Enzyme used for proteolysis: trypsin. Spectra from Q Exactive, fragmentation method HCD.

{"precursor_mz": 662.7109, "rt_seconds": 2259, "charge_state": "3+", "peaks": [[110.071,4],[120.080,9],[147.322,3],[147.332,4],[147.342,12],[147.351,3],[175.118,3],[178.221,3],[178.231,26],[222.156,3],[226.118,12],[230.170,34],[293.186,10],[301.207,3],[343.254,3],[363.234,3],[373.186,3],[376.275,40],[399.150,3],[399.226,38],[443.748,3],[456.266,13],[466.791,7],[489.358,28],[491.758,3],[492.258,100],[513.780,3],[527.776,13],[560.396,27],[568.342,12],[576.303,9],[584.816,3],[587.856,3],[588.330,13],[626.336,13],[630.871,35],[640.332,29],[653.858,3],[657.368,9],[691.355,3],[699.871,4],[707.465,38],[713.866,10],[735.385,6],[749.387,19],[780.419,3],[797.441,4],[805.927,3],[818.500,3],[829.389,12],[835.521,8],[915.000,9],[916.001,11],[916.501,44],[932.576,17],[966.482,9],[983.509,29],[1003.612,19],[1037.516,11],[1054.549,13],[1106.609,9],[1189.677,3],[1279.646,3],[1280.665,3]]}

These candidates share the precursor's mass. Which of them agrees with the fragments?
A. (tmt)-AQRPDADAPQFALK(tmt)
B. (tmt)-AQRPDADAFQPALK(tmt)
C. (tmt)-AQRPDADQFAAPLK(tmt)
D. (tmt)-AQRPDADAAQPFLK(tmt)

Answer: A ((tmt)-AQRPDADAPQFALK(tmt)). Matching b and y ions: 23 for A, 18 for B, 12 for C and 16 for D.

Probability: 0.99
Annotation:
120.080  immonium F
226.118  internal PQ
230.170  whole tag
293.186  b3²⁺
301.207  b1
373.186  internal PQF
376.275  y1
399.150  internal PDAD
399.226  b5²⁺
466.791  y6²⁺
489.358  y2
492.258  b7²⁺
527.776  b8²⁺
560.396  y3
568.342  b3-NH3
576.303  b9²⁺
640.332  b10²⁺
707.465  y4
713.866  b11²⁺
749.387  b12²⁺
780.419  b5-NH3
797.441  b5
805.927  b13²⁺
818.500  y5-NH3
835.521  y5
932.576  y6
966.482  b7-NH3
983.509  b7
1003.612  y7
1037.516  b8-NH3
1054.549  b8
1189.677  y9
1279.646  b10